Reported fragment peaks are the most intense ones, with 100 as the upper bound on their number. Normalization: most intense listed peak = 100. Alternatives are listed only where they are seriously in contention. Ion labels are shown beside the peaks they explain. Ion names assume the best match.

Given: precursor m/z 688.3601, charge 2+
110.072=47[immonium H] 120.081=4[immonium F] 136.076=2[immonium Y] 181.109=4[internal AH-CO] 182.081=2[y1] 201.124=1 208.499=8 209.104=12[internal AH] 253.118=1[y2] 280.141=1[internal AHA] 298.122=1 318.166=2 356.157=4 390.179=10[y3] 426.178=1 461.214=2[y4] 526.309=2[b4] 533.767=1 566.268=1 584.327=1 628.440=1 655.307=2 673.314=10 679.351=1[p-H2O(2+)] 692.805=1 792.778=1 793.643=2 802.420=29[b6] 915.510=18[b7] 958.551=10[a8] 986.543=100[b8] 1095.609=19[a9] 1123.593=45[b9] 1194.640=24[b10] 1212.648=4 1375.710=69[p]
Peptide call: RQIQFEIAHAY - 0.99
Modifications: none | Monoisotopic mass: 1374.7044 Da | Error: +0.9 ppm | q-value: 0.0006 | Protein match: KIF-binding protein (KIFBP, Q96EK5) | Taxon: Homo sapiens | Measured neutral mass: 1374.706 Da | Stretches of unproven order: R1-Q4, F5-E6

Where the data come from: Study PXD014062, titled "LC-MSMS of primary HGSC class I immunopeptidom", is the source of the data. The sample was prepared from Homo sapiens. Experimental condition: material: ovarian tumor tissue; clinical group: high-grade serous ovarian carcinoma; extract: MHC class I immunoprecipitated peptides (W6/32). Was there a digestion step? No, the peptides were measured without protease treatment. Acquisition was done on Q Exactive HF.